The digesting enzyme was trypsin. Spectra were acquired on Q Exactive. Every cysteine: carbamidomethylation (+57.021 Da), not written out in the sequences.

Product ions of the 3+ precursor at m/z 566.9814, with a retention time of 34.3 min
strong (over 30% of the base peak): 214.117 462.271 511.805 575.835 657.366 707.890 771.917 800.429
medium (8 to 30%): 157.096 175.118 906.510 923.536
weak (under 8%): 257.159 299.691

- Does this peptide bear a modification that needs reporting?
  No, none.

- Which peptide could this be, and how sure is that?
  - VGGATYQVPVEVRPAR - 0.99

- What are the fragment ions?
  175.12 = y1, 299.69 = y5++, 923.54 = y8, 462.27 = y8++, 511.81 = y9++, 575.84 = y10++, 657.37 = y11++, 707.89 = y12++, 771.92 = y14++, 800.43 = y15++, 157.10 = b2, 214.12 = b3, 906.51 = y8-NH3

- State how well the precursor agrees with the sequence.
  The theoretical m/z is 566.9810, which gives an error of +0.6 ppm.